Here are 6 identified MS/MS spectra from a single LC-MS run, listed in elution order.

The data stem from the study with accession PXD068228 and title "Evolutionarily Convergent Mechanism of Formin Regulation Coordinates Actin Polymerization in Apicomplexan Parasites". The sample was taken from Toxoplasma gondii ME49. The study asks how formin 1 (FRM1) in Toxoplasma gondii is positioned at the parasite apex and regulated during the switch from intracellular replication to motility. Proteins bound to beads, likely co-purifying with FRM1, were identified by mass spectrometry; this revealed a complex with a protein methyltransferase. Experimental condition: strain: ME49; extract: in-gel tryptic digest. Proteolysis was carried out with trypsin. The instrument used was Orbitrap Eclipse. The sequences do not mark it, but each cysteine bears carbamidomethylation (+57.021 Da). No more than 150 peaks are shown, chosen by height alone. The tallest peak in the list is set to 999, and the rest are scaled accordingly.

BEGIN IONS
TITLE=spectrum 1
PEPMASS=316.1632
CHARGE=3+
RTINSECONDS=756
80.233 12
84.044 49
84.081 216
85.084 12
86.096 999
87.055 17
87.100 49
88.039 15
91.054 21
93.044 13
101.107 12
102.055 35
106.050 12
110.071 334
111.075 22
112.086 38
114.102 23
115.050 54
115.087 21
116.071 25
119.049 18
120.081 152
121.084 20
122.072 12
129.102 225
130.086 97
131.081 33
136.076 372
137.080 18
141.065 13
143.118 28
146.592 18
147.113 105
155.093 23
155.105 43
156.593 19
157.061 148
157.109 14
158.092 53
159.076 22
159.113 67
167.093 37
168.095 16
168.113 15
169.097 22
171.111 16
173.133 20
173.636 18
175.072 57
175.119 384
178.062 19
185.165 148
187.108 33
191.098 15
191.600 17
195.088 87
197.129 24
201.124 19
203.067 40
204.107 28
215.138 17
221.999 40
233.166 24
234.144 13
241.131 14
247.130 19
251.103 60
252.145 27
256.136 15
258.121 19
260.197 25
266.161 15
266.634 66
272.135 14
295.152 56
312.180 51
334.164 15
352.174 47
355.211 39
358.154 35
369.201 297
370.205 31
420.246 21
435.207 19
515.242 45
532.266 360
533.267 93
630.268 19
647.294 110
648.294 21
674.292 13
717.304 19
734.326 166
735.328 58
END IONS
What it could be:
1. IVSDYGHR [99%]
Theoretical neutral mass: 945.4668 Da | Observed mass: 945.468 Da
Ion assignments: 86.096 = immonium L/I | 87.100 = immonium L/I isotope | 88.039 = immonium D | 110.071 = immonium H | 111.075 = immonium H isotope | 112.086 = immonium R-NH3 | 136.076 = immonium Y | 137.080 = immonium Y isotope | 156.593 = y2++ | 157.109 = y1-H2O | 158.092 = y1-NH3 | 159.113 = int(VS-CO) | 167.093 = int(GH-CO) | 169.097 = int(VS-H2O) | 175.072 = int(SD-CO) | 175.119 = y1 | 185.165 = a2 | 187.108 = int(VS) | 195.088 = int(GH) | 203.067 = int(SD) | 258.121 = y4-NH3++ | 266.634 = y4++ | 295.152 = y2-NH3 | 312.180 = y2 | 352.174 = y3-NH3 | 358.154 = int(YGH) | 369.201 = y3 | 370.205 = y3 isotope | 515.242 = y4-NH3 | 532.266 = y4 | 533.267 = y4 isotope | 630.268 = y5-NH3 | 647.294 = y5 | 648.294 = y5 isotope | 717.304 = y6-NH3 | 734.326 = y6 | 735.328 = y6 isotope

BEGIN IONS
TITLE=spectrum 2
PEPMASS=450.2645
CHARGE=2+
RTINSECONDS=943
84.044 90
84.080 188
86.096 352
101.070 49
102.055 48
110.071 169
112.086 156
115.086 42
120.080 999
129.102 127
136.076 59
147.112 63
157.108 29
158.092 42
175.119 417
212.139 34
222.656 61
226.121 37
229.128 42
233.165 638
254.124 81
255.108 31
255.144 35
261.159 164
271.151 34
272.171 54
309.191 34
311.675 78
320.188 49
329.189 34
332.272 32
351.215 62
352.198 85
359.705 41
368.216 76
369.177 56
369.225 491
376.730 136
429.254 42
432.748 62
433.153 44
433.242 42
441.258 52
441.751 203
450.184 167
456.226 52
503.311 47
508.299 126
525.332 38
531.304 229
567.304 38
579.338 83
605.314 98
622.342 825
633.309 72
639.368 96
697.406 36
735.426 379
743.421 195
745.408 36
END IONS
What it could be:
1. FLNRPPR [99%]
Theoretical neutral mass: 898.5137 Da | Observed mass: 898.514 Da
Ion assignments: 86.096 = immonium L/I | 112.086 = immonium R-NH3 | 120.080 = immonium F | 157.108 = y1-H2O | 158.092 = y1-NH3 | 175.119 = y1 | 233.165 = a2 | 255.144 = y2-NH3 | 261.159 = b2 | 271.151 = int(NR) | 272.171 = y2 | 311.675 = y5-NH3++ | 320.188 = y5++ | 351.215 = y3-H2O | 352.198 = y3-NH3 | 368.216 = y6-NH3++ | 369.225 = y3 | 376.730 = y6++ | 441.258 = prec-H2O++ | 441.751 = prec-NH3++ | 503.311 = a4 | 508.299 = y4-NH3 | 525.332 = y4 | 531.304 = b4 | 622.342 = y5-NH3 | 639.368 = y5 | 735.426 = y6-NH3

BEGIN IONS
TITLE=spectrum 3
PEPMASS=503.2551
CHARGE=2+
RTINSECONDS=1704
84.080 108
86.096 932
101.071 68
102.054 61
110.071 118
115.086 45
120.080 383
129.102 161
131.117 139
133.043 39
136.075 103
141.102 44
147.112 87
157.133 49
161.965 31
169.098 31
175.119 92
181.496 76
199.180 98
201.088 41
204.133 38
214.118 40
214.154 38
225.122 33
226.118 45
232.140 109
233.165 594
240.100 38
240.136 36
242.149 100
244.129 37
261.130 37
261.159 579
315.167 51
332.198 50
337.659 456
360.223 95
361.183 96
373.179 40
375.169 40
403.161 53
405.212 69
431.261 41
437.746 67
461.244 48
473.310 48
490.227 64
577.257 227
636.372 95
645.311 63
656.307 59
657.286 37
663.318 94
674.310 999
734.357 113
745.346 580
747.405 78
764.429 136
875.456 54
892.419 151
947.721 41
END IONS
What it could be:
1. LFAPSEEGR [99%]
Theoretical neutral mass: 1004.4927 Da | Observed mass: 1004.496 Da
Ion assignments: 86.096 = immonium L/I | 102.054 = immonium E | 120.080 = immonium F | 141.102 = int(AP-CO) | 169.098 = int(AP) | 175.119 = y1 | 232.140 = y2 | 233.165 = a2 | 261.159 = b2 | 332.198 = b3 | 337.659 = y6++ | 361.183 = y3 | 373.179 = y7++ | 490.227 = y4 | 577.257 = y5 | 657.286 = y6-NH3 | 674.310 = y6 | 745.346 = y7 | 892.419 = y8
Likely interfering peptide: LQQYLVNK, charge 2, m/z 503.29; its peaks: 147.112 = y1 | 242.149 = b2 | 360.223 = y3 | 473.310 = y4 | 636.372 = y5 | 764.429 = y6

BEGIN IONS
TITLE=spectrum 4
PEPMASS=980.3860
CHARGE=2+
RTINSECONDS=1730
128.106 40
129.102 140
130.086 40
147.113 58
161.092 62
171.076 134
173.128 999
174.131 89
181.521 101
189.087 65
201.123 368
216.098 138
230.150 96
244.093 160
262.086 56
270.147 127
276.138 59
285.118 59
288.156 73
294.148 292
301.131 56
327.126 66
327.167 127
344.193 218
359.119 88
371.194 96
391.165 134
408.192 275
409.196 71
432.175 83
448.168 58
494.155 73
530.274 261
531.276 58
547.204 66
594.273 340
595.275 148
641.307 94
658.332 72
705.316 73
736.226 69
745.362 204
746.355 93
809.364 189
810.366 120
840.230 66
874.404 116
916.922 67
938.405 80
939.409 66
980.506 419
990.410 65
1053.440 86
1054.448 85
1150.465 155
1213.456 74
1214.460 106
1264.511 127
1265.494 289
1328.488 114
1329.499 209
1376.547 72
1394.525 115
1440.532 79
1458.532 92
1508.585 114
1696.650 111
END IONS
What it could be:
1. TVSTNEDCDESQWNM[+15.9949]K [99%]
Theoretical neutral mass: 1958.7622 Da | Observed mass: 1958.757 Da
Ion assignments: 129.102 = y1-H2O | 130.086 = y1-NH3 | 147.113 = y1 | 161.092 = int(ST-CO) | 171.076 = int(ST-H2O) | 173.128 = a2 | 174.131 = a2 isotope | 189.087 = int(ST) | 201.123 = b2 | 216.098 = int(TN) | 230.150 = y2-CH4SO | 244.093 = int(NE) | 262.086 = int(NM[+15.9949]) | 270.147 = b3-H2O | 276.138 = y2-H2O | 288.156 = b3 | 294.148 = y2 | 301.131 = int(WN) | 344.193 = y3-CH4SO | 359.119 = int(NED) | 371.194 = b4-H2O | 391.165 = y3-NH3 | 408.192 = y3 | 409.196 = y3 isotope | 432.175 = int(STNE) | 448.168 = int(WNM[+15.9949]) | 530.274 = y4-CH4SO | 531.276 = y4-CH4SO isotope | 594.273 = y4 | 595.275 = y4 isotope | 658.332 = y5-CH4SO | 745.362 = y6-CH4SO | 809.364 = y6 | 810.366 = y6 isotope | 874.404 = y7-CH4SO | 938.405 = y7 | 939.409 = y7 isotope | 1053.440 = y8 | 1054.448 = y8 isotope | 1213.456 = y9 | 1214.460 = y9 isotope | 1328.488 = y10

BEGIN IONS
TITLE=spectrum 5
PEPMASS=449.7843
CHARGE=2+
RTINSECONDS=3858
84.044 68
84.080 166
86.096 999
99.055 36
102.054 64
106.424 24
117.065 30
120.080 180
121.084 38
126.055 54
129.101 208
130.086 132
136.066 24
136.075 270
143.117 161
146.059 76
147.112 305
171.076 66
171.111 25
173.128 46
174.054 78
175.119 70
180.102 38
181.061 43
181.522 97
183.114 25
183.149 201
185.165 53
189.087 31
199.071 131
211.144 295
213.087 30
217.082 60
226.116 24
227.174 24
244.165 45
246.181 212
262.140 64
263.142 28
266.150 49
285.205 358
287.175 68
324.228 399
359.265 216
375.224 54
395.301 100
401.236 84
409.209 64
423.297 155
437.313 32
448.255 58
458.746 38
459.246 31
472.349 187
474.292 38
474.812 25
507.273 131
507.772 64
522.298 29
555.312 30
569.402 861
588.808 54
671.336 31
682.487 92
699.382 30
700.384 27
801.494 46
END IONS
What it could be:
1. ESLPLLVK [99%]
Theoretical neutral mass: 897.5535 Da | Observed mass: 897.554 Da
Ion assignments: 84.044 = immonium E-H2O | 84.080 = immonium K-NH3 | 86.096 = immonium L/I | 102.054 = a1 | 129.101 = y1-H2O | 130.086 = y1-NH3 | 147.112 = y1 | 183.149 = int(LP-CO) | 189.087 = a2 | 199.071 = b2-H2O | 211.144 = int(LP) | 217.082 = b2 | 227.174 = int(LL) | 246.181 = y2 | 285.205 = y5++ | 324.228 = int(LPL) | 359.265 = y3 | 409.209 = b4-H2O | 423.297 = int(PLLV) | 437.313 = int(LPLL) | 472.349 = y4 | 522.298 = b5-H2O | 569.402 = y5 | 682.487 = y6

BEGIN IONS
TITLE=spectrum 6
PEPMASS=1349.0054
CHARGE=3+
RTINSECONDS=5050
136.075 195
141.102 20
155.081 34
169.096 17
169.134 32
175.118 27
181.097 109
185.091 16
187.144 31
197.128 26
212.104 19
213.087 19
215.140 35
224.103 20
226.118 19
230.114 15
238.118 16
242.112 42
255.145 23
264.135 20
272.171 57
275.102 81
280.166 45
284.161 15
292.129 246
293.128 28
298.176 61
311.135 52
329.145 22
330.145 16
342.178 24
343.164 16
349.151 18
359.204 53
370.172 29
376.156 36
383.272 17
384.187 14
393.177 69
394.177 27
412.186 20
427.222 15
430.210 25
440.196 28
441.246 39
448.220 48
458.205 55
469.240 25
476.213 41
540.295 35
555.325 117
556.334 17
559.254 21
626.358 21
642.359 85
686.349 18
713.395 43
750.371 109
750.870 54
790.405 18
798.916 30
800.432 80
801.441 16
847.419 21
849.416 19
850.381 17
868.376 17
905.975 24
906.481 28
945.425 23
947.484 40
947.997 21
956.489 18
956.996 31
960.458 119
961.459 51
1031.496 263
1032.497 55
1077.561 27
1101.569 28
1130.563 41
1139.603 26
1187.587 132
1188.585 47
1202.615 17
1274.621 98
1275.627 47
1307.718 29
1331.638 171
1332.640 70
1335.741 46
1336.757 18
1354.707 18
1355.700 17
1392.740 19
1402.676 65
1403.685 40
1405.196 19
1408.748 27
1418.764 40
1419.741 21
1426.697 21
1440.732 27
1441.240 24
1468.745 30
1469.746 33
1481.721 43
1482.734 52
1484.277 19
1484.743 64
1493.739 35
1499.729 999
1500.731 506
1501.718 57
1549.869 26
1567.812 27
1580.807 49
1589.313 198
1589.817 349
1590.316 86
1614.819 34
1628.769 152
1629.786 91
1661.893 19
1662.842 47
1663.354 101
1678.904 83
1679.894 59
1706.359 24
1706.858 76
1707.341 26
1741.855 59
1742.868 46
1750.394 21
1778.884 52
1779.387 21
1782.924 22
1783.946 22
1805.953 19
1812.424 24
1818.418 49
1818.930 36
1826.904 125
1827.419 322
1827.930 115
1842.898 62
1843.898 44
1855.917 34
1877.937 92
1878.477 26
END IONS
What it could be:
1. YQTPGSSFPLSATRPVETSPVTLEPAGSGVACSASPVSPR [99%]
Theoretical neutral mass: 4043.9899 Da | Observed mass: 4043.994 Da
Ion assignments: 136.075 = immonium Y | 141.102 = int(PA-CO) | 155.081 = int(PG) | 169.096 = int(PA) | 169.134 = int(PV-CO) | 175.118 = y1 | 185.091 = int(SP) | 187.144 = int(TL-CO) | 197.128 = int(PV) | 212.104 = int(QT-H2O) | 215.140 = int(TL) | 224.103 = int(PGS-H2O) | 226.118 = int(PAG) | 230.114 = int(QT) | 242.112 = int(PGS) | 255.145 = y2-NH3 | 264.135 = a2 | 272.171 = y2 | 275.102 = b2-NH3 | 280.166 = int(PLS-H2O) | 284.161 = int(SPV) | 292.129 = b2 | 298.176 = int(PLS) | 329.145 = int(PGSS) | 342.178 = y3-NH3 | 343.164 = int(TPGS) | 359.204 = y3 | 370.172 = int(PAGSG) | 384.187 = int(QTPG) | 393.177 = b3 | 394.177 = b3 isotope | 427.222 = int(PVET) | 441.246 = y4-NH3 | 469.240 = int(PAGSGV) | 476.213 = int(PGSSF) | 555.325 = y5 | 556.334 = y5 isotope | 626.358 = int(PLSATR) | 642.359 = y6 | 713.395 = y7 | 750.371 = y16++ | 750.870 = y16++ isotope | 800.432 = y8 | 801.441 = y8 isotope | 850.381 = b8-H2O | 868.376 = b8 | 960.458 = y9 | 961.459 = y9 isotope | 1031.496 = y10 | 1032.497 = y10 isotope | 1130.563 = y11 | 1187.587 = y12 | 1188.585 = y12 isotope | 1274.621 = y13 | 1275.627 = y13 isotope | 1331.638 = y14 | 1332.640 = y14 isotope | 1402.676 = y15 | 1403.685 = y15 isotope | 1440.732 = y29++ | 1441.240 = y29++ isotope | 1481.721 = y16-H2O | 1482.734 = y16-H2O isotope | 1493.739 = b14 | 1499.729 = y16 | 1500.731 = y16 isotope | 1580.807 = y32-NH3++ | 1589.313 = y32++ | 1589.817 = y32++ isotope | 1590.316 = y32++ 2nd isotope | 1628.769 = y17 | 1629.786 = y17 isotope | 1662.842 = y33++ | 1663.354 = y33++ isotope | 1706.359 = y34++ | 1706.858 = y34++ isotope | 1741.855 = y18 | 1742.868 = y18 isotope | 1818.418 = y37-NH3++ | 1818.930 = y37-NH3++ isotope | 1826.904 = y37++ | 1827.419 = y37++ isotope | 1827.930 = y37++ 2nd isotope | 1842.898 = y19 | 1843.898 = y19 isotope